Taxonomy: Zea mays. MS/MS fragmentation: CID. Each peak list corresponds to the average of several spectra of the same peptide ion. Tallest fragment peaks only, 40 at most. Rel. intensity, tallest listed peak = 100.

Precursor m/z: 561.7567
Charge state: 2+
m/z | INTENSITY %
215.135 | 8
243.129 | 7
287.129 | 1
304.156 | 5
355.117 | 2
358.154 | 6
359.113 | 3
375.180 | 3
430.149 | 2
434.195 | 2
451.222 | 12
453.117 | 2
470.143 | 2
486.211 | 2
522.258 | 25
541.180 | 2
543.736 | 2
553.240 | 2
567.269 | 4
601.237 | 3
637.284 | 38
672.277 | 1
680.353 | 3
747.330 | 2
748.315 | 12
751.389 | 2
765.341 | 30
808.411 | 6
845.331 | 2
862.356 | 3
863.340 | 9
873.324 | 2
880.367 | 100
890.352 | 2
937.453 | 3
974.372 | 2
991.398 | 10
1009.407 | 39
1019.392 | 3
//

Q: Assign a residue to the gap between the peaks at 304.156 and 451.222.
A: The residue mass of phenylalanine (F) is 147.068, which matches the gap of 147.066.

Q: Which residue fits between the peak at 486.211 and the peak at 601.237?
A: Peak-to-peak difference 115.026; matches aspartate (D), residue mass 115.027.

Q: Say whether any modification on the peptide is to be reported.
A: None.

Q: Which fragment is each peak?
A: y2 at 304.156; y3 at 451.222; y4 at 522.258; y5 at 637.284; y6 at 765.341; y7 at 880.367; y8 at 1009.407; b2 at 243.129; b3 at 358.154; b4 at 486.211; b5 at 601.237; b6 at 672.277; y2-NH3 at 287.129; y3-NH3 at 434.195; y6-H2O at 747.330; y6-NH3 at 748.315; y7-H2O at 862.356; y7-NH3 at 863.340; y8-H2O at 991.398; a2 at 215.135; parent-NH3 2+ at 553.240; internal DQD at 359.113; internal DQDA at 430.149

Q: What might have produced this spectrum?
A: LEDQDAFER, 0.99